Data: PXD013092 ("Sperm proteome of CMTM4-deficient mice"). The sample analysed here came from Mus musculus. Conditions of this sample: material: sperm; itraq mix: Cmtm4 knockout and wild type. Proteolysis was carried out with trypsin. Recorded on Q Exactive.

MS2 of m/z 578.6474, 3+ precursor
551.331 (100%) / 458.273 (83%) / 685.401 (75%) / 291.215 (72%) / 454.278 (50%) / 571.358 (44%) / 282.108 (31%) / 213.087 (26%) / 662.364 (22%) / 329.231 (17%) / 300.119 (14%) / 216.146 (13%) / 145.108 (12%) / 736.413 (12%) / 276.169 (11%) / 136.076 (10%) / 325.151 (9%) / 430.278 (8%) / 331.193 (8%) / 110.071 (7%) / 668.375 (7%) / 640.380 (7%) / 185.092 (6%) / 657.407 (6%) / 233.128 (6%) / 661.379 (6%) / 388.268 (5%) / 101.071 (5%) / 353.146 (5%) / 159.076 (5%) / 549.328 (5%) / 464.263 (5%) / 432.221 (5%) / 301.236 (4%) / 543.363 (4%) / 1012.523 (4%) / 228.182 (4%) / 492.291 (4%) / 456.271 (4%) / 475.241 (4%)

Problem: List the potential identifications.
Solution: [iTRAQ4plex]-AIEINPDSAQPYK[iTRAQ4plex], probability 99%

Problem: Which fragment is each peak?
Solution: {"101.071": "immonium Q", "136.076": "immonium Y", "145.108": "cleaved tag", "159.076": "int. SA", "185.092": "int. PD-CO", "213.087": "int. PD", "216.146": "b1", "276.169": "y3 2+", "282.108": "int. PDS-H2O", "291.215": "y1", "300.119": "int. PDS", "301.236": "a2", "329.231": "b2", "430.278": "a3", "454.278": "y2", "458.273": "b3", "543.363": "a4", "551.331": "y3", "571.358": "b4", "657.407": "a5", "661.379": "y4-H2O", "662.364": "y4-NH3", "668.375": "b5-NH3", "685.401": "b5"}

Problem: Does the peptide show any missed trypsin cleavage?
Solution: None.

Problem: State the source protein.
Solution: Hsc70-interacting protein (St13, Q99L47), residues 173 to 185.

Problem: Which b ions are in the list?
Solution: b1, b2, b3, b4 and b5.

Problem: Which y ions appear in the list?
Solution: y1, y2 and y3.